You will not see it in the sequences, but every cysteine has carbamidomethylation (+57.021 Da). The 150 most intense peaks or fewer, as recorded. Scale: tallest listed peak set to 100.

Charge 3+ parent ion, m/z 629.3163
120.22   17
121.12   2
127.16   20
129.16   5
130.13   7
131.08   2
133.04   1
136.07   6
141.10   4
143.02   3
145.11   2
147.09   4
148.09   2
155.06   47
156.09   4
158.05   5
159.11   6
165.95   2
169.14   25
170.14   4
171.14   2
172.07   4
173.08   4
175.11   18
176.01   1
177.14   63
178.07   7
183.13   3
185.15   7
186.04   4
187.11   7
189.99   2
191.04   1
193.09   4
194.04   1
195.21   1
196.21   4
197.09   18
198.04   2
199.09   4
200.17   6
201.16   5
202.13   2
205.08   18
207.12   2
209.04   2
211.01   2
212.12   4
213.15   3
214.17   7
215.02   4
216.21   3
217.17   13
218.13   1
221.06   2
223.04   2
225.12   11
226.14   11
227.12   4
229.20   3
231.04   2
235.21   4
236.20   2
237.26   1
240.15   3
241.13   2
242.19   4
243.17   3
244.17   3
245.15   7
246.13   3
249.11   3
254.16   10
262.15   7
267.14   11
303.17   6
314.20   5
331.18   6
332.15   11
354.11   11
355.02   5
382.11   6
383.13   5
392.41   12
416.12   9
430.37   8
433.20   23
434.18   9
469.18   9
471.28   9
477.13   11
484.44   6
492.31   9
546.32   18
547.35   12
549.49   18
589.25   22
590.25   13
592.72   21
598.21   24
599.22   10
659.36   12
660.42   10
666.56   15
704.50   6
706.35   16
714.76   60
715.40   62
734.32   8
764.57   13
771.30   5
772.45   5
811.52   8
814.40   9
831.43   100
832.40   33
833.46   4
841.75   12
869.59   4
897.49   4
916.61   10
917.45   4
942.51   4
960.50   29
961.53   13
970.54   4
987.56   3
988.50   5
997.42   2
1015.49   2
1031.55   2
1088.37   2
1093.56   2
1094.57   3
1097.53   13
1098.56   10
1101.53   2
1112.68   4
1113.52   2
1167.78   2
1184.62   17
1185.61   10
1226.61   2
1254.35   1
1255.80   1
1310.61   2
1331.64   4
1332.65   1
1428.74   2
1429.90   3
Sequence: GFGPVPFSHEPNQGFLR
Conf.: 99%
Precursor error: -0.0 ppm; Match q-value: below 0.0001
Matched peaks: y7 at 831.43 | a2 at 177.14 | y12(2+) at 714.76 | y7 13C at 832.40 | y8 at 960.50 | y10(2+) at 592.72 | y1 at 175.11 | y9(2+) at 549.49 | b2 at 205.08 | imm F at 120.22 | y10 at 1184.62 | y11(2+) at 666.56 | y9 at 1097.53 | y13(2+) at 764.57 | y8 13C at 961.53 | y15(2+) at 841.75 | y12(3+) at 477.13 | y9 13C at 1098.56 | y10 13C at 1185.61 | y7(2+) at 416.12 | y7-NH3 at 814.40 | y4 at 492.31 | y6 at 734.32 | b3 at 262.15 | b2-H2O at 187.11 | a4 at 331.18 | y1-NH3 at 158.05 | y11 at 1331.64 | y8-H2O at 942.51 | b3-H2O at 244.17 | y12 at 1428.74 | y11 13C at 1332.65

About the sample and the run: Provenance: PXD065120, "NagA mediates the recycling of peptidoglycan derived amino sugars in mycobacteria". The analysed material came from Mycolicibacterium smegmatis. Recorded for this sample: material: whole cells; medium: Middlebrook 7H9; time: mid-exponential phase (OD600 0.8); genotype: nagA deletion mutant. Proteins were proteolysed with trypsin. Acquisition instrument: Orbitrap Fusion. Fragments were measured at unit resolution, so match them within 0.5 m/z.